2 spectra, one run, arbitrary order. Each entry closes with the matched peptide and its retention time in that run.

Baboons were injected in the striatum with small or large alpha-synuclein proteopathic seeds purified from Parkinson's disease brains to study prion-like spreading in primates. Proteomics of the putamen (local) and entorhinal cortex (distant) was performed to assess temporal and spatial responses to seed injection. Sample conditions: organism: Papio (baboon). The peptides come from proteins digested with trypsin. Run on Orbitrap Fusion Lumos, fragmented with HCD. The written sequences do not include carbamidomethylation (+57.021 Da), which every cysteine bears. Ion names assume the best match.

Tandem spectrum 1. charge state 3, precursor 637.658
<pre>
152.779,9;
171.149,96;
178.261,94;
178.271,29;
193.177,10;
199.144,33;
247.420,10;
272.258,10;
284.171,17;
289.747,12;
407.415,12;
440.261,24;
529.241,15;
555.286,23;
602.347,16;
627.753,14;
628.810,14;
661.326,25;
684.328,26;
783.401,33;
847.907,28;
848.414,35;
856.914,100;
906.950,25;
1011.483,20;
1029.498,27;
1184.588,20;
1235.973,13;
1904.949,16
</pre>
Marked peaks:
y2 +HK	284.171
y4 +GV	440.261
y5 +N(deam)	555.286
y6 +E	684.328
y7 +V	783.401
y12	1184.588
y13²⁺ +H	661.326
y16²⁺ +YEV	856.914
b2 +VV	199.144
b10	1029.498
y16-H2O²⁺	847.907
b10-H2O	1011.483
a2	171.149
internal YEVH	529.241
y16-H2O²⁺ 13C	848.414
Proposed sequence: VVYEVHSGGTVVEN(deam)GVHK (99%)
Elution time: 31.5 minutes

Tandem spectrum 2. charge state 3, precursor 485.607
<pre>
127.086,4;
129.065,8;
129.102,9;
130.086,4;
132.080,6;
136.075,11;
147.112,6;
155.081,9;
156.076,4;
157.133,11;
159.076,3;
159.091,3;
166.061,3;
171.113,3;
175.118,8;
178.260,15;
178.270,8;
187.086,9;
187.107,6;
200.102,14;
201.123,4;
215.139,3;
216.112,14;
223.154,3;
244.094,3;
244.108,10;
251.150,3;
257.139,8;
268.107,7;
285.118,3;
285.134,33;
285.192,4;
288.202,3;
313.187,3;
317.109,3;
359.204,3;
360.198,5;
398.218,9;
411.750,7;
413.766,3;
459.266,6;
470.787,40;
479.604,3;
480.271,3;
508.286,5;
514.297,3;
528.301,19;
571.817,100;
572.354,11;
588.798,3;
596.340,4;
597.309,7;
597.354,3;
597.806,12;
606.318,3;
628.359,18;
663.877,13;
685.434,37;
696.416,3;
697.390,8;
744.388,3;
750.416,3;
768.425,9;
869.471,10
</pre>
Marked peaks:
y1 +R	175.118
y3 +PS	359.204
y7²⁺	413.766
y8²⁺ +N	470.787
y9²⁺ +N(deam)	528.301
y10²⁺ +S	571.817
y11²⁺ +I	628.359
y12²⁺ +A	663.877
b2 +GA	129.065
b3 +A	200.102
b4 +I	313.187
y6-NH3	696.416
a4	285.192
prec-H2O³⁺	479.604
internal SN(deam)N	317.109
Proposed sequence: GAAISN(deam)NIVVRPSR (95%)
Elution time: 34.7 minutes